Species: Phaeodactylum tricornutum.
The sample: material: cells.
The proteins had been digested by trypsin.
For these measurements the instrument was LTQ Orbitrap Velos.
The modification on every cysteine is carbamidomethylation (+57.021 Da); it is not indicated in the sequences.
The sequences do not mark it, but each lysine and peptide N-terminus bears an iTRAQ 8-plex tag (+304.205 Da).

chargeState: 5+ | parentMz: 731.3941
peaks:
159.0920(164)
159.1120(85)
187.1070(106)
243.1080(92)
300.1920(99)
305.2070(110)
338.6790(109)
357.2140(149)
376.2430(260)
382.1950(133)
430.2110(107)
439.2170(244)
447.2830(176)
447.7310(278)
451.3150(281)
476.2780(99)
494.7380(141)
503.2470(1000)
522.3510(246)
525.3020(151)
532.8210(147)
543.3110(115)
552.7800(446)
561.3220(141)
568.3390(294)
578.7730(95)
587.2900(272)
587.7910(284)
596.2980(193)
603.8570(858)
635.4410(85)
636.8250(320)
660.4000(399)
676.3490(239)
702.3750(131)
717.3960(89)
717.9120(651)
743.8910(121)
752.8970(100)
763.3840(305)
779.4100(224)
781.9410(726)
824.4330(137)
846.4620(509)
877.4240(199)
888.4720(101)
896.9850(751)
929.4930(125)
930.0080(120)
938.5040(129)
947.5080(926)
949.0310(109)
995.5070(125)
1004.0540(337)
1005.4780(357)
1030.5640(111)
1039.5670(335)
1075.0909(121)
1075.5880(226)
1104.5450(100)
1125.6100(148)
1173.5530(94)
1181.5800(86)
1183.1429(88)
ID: AANDSNQVSVLTAALTTEQDIAALTNERK [99%]
Mods: only the fixed ones; Elemental formula: C140[13C]14H262N44[15N]2O55; Share of listed intensity explained: 62%; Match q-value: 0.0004; From protein: Uncharacterized protein (PHATRDRAFT_16334, B7GC23); Protein positions: 86-114; Neutral mass: 3651.934 Da; Residues whose order the peaks leave open: S9-L11, T25-R28
Labelled peaks:
451.3150: y1
476.2780: y5++
532.8210: y6++
568.3390: y7++
603.8570: y8++
660.4000: y9++
717.9120: y10++
781.9410: y11++
846.4620: y12++
896.9850: y13++
947.5080: y14++
1004.0540: y15++
1039.5670: y16++
1075.0909: y17++
1125.6100: y18++
376.2430: b1
447.2830: b2
561.3220: b3
676.3490: b4
763.3840: b5
877.4240: b6
1005.4780: b7
1104.5450: b8
888.4720: y13-NH3++
938.5040: y14-H2O++
1030.5640: y16-H2O++
543.3110: b3-H2O
159.1120: int. VS-CO
187.1070: int. VS
243.1080: int. NQ
300.1920: int. SVL
357.2140: int. LTAA
1075.5880: y17++ iso1